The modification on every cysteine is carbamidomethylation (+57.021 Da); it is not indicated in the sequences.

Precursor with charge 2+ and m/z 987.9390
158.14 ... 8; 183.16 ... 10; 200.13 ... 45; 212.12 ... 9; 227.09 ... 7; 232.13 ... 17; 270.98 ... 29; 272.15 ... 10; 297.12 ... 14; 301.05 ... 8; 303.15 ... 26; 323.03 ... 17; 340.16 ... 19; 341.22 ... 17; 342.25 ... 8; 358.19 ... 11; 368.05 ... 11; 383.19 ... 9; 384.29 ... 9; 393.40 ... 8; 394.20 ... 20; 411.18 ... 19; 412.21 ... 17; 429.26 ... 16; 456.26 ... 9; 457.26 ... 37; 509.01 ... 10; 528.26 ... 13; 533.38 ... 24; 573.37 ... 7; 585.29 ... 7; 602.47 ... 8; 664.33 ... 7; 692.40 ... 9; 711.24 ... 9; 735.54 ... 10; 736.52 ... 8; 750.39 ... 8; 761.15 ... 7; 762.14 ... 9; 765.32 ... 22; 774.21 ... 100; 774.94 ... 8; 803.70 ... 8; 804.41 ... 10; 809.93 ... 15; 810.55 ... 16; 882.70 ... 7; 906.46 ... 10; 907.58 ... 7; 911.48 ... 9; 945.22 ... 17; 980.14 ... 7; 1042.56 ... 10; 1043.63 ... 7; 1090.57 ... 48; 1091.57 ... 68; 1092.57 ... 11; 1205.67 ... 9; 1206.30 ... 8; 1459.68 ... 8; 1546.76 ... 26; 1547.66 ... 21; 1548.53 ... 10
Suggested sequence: AQASAPEDDPSGNAMMVAGR
Est. probability: 0.99
Formula: C78H127N25O31S2; Calculated mass: 1973.8571 Da; Error: +3.2 ppm; Share of listed intensity explained: 46%; Cleavages seen: 12 of 19; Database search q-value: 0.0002; Stretches of unproven order: A1-Q2, P6-D8, P10-S11, G12-N13, M16-V17, G19-R20
Identified fragments:
158.14  y1-NH3
183.16  b2-NH3
200.13  b2
232.13  y2
270.98  b3
303.15  y3
340.16  b4-H2O
358.19  b4
411.18  b5-H2O
429.26  b5
533.38  y5
664.33  y6
735.54  y7
774.21  y15²⁺
906.46  y9
907.58  y9+i
1090.57  y11
1205.67  y12
1546.76  y15
1547.66  y15+i

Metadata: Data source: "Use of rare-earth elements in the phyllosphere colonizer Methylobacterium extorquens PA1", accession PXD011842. The sample comes from Methylorubrum extorquens PA1. The sample: strain: PA1; material: bacterial cells; setting: in planta (Arabidopsis thaliana phyllosphere). Protease for the digest: trypsin. Acquired on Orbitrap Fusion with HCD. Fragment m/z values are accurate only to about 0.5.